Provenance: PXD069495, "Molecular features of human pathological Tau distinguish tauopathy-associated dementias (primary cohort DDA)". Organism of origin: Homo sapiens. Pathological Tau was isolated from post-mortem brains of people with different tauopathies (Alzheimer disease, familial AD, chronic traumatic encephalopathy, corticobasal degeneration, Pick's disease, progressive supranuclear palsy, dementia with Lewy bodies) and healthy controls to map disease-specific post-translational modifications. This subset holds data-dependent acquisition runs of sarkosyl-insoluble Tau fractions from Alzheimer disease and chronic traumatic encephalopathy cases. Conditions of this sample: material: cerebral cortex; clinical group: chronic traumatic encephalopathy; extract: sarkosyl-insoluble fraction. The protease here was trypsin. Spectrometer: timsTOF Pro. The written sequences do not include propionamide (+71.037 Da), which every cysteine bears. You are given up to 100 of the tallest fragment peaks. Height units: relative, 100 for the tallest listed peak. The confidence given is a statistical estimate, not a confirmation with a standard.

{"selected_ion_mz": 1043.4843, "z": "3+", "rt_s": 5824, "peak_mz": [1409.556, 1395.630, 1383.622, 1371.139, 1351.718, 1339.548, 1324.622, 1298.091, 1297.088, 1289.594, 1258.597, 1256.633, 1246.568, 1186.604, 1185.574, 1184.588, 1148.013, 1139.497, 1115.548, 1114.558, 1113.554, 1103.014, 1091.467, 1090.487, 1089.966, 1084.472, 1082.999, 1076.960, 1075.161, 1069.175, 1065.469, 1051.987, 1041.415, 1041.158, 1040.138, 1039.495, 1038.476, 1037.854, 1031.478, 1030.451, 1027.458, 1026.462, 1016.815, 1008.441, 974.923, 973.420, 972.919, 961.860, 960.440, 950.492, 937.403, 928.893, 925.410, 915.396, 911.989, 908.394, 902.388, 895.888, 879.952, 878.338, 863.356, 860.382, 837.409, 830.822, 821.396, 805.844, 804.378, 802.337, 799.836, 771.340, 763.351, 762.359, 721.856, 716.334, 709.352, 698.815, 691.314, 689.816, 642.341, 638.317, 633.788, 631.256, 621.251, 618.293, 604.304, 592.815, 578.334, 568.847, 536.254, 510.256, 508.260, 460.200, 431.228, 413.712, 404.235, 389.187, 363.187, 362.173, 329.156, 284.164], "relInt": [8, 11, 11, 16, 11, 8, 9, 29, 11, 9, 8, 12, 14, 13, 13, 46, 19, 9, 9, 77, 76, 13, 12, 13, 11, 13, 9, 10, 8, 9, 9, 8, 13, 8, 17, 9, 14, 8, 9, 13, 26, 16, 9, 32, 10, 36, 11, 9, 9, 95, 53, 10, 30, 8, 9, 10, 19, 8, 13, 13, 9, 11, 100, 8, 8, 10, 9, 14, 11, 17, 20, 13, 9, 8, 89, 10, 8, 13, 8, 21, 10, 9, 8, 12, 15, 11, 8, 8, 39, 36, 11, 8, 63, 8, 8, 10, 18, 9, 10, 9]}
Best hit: TICFPEYTGPNTYEDAAAYIQAQFESK
ID confidence: 99%
Could also be: nothing close
Formula: C141H202N32O47S
Monoisotopic mass: 3127.4121 Da
Precursor mass error: +6.1 ppm
Source protein: Guanine nucleotide-binding protein G(o) subunit alpha (GNAO1, P09471)
Order taken from the database: T1-C3, P5-E6, G9-T12, Y13-A17, E25-K27
Peaks accounted for:
363.187,y3+
510.256,y4+
638.317,y5+
709.352,y6+
837.409,y7+
950.492,y8+
1113.554,y9+
1184.588,y10+
1051.987,y19++
1297.088,y23++
389.187,b3+
536.254,b4+
762.359,b6+
925.410,b7+
1026.462,b8+
1395.630,b12+
1008.441,b8-H2O+
1065.469,b9-H2O+
508.260,a4+
1114.558,y9+ M+1